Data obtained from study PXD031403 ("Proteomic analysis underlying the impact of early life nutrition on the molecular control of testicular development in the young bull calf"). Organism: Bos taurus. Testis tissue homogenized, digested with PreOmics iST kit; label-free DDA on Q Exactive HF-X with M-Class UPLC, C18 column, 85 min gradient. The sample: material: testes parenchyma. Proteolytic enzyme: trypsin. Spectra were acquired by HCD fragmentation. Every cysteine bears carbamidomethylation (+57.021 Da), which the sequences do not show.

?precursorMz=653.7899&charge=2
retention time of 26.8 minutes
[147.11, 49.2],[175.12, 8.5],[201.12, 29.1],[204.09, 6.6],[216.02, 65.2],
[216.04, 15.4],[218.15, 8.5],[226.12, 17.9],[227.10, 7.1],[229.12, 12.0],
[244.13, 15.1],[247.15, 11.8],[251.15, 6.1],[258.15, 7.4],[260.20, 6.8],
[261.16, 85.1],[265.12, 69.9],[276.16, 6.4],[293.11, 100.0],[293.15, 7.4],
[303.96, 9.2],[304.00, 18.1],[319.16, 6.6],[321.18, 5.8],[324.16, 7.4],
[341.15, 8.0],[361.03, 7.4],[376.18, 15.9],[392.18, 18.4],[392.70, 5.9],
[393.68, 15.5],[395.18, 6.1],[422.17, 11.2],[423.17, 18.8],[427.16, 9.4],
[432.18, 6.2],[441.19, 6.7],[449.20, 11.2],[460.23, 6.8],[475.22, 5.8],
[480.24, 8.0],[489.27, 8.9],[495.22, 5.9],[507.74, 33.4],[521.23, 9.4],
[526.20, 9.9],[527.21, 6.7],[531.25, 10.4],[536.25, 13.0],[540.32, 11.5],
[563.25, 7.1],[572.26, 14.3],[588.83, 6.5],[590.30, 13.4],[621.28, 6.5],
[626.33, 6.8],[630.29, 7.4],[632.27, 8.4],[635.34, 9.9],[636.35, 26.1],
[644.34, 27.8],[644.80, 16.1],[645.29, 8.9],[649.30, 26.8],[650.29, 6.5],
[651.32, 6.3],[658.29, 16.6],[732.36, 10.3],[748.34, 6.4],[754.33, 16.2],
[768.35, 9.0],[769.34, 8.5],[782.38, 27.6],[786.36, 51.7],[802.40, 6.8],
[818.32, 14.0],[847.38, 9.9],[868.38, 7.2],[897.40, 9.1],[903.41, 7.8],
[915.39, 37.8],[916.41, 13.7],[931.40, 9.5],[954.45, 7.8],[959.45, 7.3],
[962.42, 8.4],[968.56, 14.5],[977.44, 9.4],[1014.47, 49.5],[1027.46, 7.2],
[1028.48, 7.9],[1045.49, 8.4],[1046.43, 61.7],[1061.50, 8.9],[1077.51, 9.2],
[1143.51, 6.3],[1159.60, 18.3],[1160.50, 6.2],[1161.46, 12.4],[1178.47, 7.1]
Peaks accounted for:
147.11 → y1 +K
261.16 → y2 +N
376.18 → y3 +D
489.27 → y4 +L
649.30 → y5 +C
786.36 → y6 +H
393.68 → y6++
915.39 → y7 +E
1014.47 → y8 +V
507.74 → y8++
1143.51 → y9 +E
572.26 → y9++
293.11 → b2 +YE
392.18 → b3 +V
521.23 → b4 +E
658.29 → b5 +H
818.32 → b6 +C
931.40 → b7 +L
1046.43 → b8 +D
244.13 → y2-NH3
632.27 → y5-NH3
768.35 → y6-H2O
769.34 → y6-NH3
897.40 → y7-H2O
449.20 → y7-H2O++
563.25 → y9-H2O++
265.12 → a2
630.29 → a5
903.41 → a7
645.29 → prec-NH3++
201.12 → int. EV-CO
229.12 → int. EV
495.22 → int. EVEH
Peptide call: YEVEHCLDNK [99%]
Modifications: only the fixed ones; Elemental formula: C55H83N15O20S; Mass error: -0.5 ppm; Intensity explained: 53%; Backbone bonds with an ion: 9 of 9; From protein: Alpha-2-macroglobulin variant 23 (A2M, K4JF16); Protein positions: 558-567